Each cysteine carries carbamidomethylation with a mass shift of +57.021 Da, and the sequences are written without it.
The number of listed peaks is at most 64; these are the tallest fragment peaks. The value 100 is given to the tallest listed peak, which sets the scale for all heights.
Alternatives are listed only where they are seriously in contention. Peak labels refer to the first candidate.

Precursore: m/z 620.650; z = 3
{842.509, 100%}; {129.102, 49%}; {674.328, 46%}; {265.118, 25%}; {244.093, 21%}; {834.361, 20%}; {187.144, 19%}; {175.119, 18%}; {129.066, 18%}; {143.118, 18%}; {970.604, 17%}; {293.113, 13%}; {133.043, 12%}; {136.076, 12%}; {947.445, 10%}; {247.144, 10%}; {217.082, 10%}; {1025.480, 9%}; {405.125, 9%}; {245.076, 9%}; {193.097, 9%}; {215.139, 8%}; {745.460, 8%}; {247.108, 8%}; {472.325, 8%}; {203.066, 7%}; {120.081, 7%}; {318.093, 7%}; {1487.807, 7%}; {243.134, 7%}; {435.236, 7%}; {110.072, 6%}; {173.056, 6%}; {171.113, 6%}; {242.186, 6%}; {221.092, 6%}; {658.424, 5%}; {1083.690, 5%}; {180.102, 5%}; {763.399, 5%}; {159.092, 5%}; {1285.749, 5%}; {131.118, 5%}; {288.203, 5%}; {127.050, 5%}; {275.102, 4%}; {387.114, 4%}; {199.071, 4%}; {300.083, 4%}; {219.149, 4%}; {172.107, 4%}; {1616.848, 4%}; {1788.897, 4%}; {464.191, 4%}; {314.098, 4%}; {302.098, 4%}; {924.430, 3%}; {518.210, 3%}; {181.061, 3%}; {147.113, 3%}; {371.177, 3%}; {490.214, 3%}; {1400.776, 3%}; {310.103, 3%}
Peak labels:
y1	175.119
y2	288.203
y4	472.325
y6	658.424
y7	745.460
y8	842.509
y9	970.604
y10	1083.690
y12	1285.749
y13	1400.776
y14	1487.807
y15	1616.848
y17	1788.897
b2	129.066
b3	244.093
internal DSD-H2O	300.083
internal GDE	302.098
internal DSD	318.093
internal SDSD	405.125
Proposed sequence: AGDESDSDLKPSSVAIIR
Match probability: 99%
Runners-up: none close
Chemical formula: C77H130N22O31 | Calculated monoisotopic mass: 1858.9272 Da | Intensity explained: 38% | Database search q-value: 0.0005 | Residues the ladder does not order: S7-D8, S13-V14, A15-I16

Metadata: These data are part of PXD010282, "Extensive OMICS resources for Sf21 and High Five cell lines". The study's record names Spodoptera frugiperda and Trichoplusia ni. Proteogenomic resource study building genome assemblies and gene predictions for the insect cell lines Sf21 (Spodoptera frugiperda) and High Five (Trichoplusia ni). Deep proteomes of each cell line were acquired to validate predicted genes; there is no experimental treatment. Enzyme: trypsin. Fragments with a clear isotope pattern were recalculated as singly charged ions.